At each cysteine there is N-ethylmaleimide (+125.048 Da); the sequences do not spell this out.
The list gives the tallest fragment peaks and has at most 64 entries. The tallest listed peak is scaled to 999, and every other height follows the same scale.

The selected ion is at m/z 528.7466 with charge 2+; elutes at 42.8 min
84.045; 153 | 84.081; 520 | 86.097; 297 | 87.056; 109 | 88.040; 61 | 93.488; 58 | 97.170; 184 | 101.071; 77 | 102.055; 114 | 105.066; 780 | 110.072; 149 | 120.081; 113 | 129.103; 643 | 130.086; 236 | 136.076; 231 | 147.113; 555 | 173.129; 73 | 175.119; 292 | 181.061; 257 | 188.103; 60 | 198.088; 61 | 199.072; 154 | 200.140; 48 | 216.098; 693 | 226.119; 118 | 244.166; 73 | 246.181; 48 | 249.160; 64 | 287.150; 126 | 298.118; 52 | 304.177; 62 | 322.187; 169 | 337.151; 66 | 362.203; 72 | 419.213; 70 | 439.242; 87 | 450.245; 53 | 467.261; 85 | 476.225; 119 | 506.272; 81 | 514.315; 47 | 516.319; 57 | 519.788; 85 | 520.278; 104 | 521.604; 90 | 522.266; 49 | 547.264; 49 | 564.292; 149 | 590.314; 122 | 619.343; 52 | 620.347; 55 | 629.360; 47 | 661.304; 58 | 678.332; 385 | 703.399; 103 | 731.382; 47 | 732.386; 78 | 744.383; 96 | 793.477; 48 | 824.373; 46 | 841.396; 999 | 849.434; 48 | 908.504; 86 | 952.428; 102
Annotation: 175.12 [y1 +R] | 322.19 [y2 +F] | 450.25 [y3 +Q] | 564.29 [y4 +N] | 678.33 [y5 +N] | 841.40 [y6 +Y] | 216.10 [b2 +SQ] | 304.18 [y2-18] | 547.26 [y4-17] | 661.30 [y5-17] | 824.37 [y6-17] | 952.43 [y7-17] | 198.09 [b2-18] | 199.07 [b2-17] | 188.10 [a2] | 84.05 [imm Q-17] | 87.06 [imm N] | 101.07 [imm Q] | 120.08 [imm F] | 136.08 [imm Y]
Candidate peptides:
1. SQYNNQFR	99%
Modifications: none | Formula: C45H65N15O15 | Cleavages seen: 6 of 7 | Protein: ATP-dependent RNA helicase DDX42 (DmRH27, Q9VTC1) | Location: 731-738 | Order taken from the database: S1-Q2

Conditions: Sample origin: Drosophila melanogaster. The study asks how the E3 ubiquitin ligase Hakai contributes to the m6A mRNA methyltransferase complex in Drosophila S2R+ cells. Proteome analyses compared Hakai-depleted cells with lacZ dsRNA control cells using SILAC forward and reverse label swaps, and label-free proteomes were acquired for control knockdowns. Sample details: strain: S2R+; material: cells; genotype: control knockdown (lacZ dsRNA). The digestion used trypsin. The spectra come from Q Exactive Plus, and fragmentation was by HCD.